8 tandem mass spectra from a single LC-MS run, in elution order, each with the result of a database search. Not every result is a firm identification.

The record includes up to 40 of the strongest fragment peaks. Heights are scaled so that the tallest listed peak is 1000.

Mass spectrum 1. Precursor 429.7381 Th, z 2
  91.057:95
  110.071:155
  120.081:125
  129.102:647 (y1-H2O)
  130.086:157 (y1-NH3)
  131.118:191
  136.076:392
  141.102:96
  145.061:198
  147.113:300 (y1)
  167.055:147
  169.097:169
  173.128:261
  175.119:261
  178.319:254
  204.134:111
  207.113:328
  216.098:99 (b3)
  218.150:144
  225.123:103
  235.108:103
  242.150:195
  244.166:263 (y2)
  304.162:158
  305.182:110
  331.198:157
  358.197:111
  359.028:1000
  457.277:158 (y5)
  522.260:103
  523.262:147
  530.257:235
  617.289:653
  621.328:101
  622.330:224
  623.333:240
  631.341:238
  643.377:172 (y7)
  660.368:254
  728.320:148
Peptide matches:
1) GGTSVAAAPK (moderate, 80%)
2) something unlisted (very weak, 20%)

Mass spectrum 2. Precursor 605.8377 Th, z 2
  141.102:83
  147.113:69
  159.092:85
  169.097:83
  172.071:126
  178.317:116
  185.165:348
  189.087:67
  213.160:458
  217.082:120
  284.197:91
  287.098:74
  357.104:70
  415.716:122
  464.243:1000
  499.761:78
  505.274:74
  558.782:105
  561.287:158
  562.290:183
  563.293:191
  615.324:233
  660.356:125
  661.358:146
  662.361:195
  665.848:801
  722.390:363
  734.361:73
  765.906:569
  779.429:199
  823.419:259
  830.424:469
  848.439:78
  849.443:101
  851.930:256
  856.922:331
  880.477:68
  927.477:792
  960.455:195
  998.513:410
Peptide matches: unidentified

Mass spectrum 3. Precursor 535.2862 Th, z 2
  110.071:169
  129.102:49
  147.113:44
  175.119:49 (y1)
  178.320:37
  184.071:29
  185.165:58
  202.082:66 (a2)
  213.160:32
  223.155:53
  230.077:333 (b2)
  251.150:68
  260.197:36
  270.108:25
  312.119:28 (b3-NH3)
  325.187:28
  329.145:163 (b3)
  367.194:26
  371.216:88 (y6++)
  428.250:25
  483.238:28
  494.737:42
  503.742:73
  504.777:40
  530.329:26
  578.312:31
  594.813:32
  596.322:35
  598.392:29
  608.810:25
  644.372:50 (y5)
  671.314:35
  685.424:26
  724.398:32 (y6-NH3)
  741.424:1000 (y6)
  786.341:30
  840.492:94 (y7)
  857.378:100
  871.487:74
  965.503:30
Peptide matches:
1) NDVPDLIQR (moderate, 75%)
2) something unlisted (very weak, 25%)

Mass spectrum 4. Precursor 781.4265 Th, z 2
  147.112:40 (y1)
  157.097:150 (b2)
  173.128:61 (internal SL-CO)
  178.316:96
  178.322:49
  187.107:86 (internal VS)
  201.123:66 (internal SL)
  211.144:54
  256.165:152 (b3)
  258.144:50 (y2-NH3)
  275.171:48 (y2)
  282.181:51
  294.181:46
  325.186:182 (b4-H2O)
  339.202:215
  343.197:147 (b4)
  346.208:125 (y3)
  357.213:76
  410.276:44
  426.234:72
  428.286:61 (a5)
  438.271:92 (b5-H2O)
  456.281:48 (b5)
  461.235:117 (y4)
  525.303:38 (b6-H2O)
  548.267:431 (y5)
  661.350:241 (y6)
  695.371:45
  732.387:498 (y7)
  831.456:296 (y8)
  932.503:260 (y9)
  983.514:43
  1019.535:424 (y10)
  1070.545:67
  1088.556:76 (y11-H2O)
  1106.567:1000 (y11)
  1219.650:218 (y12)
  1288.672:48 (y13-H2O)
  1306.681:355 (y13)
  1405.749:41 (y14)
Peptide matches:
1) GVVSLSSTVAISDAQK (very strong, 99%)
Chemical formula: C66H116N18O25

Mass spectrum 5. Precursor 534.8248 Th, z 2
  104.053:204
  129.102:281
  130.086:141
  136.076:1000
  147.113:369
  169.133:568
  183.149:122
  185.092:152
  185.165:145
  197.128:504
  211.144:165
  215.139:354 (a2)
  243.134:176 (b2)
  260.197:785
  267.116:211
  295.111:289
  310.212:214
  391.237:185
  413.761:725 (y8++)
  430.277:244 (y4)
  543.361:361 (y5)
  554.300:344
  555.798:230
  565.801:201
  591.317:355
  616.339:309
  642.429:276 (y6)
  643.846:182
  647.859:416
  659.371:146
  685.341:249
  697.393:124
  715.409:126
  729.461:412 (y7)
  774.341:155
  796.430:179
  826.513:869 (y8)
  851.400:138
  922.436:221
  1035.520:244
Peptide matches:
1) LEPSVIAALR (strong, 95%)
Chemical formula: C48H85N13O14

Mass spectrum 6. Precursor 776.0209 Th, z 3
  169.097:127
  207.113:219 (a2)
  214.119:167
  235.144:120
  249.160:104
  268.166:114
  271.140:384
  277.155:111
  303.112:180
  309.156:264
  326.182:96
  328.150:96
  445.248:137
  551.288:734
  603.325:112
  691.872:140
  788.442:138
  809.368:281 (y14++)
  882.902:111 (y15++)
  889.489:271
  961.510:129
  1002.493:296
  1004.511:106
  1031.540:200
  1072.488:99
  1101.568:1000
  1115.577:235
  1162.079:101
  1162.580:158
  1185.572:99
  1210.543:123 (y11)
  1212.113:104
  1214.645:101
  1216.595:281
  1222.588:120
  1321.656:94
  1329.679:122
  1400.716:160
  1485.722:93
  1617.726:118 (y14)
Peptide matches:
1) AYPTEFPYFTDMAMDTNIAK (weak, 60%)
2) something unlisted (weak, 40%)
Probable co-eluting peptide: VNGMLYVC(cam)TPHSQVIALDPDTGKEIWR/4 at m/z 775.64, with 214.119 = b2; 271.140 = b3; 603.325 = y4; 788.442 = y6; 889.489 = y7; 1004.511 = y8; 1101.568 = y9; 1216.595 = y10; 1329.679 = y11; 1400.716 = y12

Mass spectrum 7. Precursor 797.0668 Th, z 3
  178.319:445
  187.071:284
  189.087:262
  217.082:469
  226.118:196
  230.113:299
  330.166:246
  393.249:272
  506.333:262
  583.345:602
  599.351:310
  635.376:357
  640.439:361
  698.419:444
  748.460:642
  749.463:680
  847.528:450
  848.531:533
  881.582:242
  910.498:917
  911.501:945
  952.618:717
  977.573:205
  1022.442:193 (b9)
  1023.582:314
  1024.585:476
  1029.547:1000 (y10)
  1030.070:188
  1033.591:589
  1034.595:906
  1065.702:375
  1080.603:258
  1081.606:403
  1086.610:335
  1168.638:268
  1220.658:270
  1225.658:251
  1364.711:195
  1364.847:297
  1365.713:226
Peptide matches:
1) FGLGC(cam)MLDQPQLPNATFGLGPR (weak, 60%)
2) something unlisted (weak, 40%)
Probable co-eluting peptide: SELIRVPDIGSGEGEVIELFVK/3 at m/z 796.10, with 217.082 = b2; 330.166 = b3; 393.249 = y3; 506.333 = y4; 599.351 = b5; 635.376 = y5; 698.419 = b6; 748.460 = y6; 847.528 = y7; 910.498 = b8; 1023.582 = b9; 1033.591 = y9; 1080.603 = b10

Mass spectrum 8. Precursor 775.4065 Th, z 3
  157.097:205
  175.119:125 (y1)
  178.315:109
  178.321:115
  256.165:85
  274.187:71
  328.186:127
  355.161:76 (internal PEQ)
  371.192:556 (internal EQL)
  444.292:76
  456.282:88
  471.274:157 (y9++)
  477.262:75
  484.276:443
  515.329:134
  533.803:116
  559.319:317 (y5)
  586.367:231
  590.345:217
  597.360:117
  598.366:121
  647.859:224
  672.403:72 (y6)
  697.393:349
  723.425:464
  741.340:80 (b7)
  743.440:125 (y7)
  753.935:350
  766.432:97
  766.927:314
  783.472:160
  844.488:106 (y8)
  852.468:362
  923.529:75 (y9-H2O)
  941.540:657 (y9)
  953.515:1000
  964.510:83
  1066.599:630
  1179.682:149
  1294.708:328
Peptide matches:
1) SDAPEQLSLLDDVPTALPSLSR (strong, 90%)
Chemical formula: C100H166N26O37

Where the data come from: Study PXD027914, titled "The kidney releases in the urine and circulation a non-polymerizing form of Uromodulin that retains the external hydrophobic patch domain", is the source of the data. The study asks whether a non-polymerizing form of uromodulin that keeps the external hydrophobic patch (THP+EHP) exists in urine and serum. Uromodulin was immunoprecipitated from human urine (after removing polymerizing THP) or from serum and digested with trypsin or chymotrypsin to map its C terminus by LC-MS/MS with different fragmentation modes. Conditions of this sample: organism: Homo sapiens; method: Orbitrap Fusion Lumos, trypsin digest, EThcD. Proteins were digested with trypsin. Fragment ions were generated by HCD.